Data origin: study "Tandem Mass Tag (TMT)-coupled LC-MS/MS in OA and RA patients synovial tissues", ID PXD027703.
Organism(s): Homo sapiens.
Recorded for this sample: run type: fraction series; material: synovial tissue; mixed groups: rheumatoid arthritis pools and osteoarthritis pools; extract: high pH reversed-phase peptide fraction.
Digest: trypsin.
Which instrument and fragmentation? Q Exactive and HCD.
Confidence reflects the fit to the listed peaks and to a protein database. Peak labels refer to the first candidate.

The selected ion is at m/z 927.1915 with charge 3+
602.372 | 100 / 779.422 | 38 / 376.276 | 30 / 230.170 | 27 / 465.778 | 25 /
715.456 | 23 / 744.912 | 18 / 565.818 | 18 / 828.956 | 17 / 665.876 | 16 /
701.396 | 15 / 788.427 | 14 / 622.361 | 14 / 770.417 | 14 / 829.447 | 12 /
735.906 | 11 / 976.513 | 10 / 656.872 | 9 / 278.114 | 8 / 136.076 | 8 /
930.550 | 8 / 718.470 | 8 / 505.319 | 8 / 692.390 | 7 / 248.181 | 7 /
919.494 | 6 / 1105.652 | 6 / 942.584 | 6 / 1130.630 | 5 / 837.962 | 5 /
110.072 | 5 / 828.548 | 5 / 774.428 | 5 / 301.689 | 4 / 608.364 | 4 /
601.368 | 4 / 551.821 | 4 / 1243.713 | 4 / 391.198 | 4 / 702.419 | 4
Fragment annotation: y1 +K(+229.16) 376.276 | y2 +E 505.319 | y3 +P 602.372 | y3^2+ 301.689 | y4 +L 715.456 | y5 +L 828.548 | y6 +N 942.584 | y7 +Y 1105.652 | b2 +(+229.16)-MK(+229.16) 718.470 | b4 +PD 930.550 | b4^2+ 465.778 | b6 +AE 1130.630 | b6^2+ 565.818 | b7 +L 1243.713 | b7^2+ 622.361 | b8^2+ +S 665.876 | b9^2+ +A 701.396 | b10^2+ +S 744.912 | b11^2+ +S 788.427 | b12^2+ +V 837.962 | b13^2+ +Y 919.494 | b14^2+ +N 976.513 | b8-18^2+ 656.872 | b9-18^2+ 692.390 | b10-18^2+ 735.906 | b11-18^2+ 779.422 | b12-18^2+ 828.956 | b12-17^2+ 829.447 | internal-YN 278.114 | internal-YNL 391.198 | imm. Y 136.076 | whole tag 230.170
ID: (+229.16)-MK(+229.16)PDAELSASSVYNLLPEK(+229.16)
Reliability: firm
PTMs: a TMT 6/10/11-plex tag on the N-terminus, a TMT 6/10/11-plex tag on K2 and a TMT 6/10/11-plex tag on K19
Molecular formula: C116[13C]12H210N25[15N]3O37S
Calculated mass: 2778.5446 Da
Explained intensity: 91%
Bonds covered: 15 of 18
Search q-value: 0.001
Taxon: Homo sapiens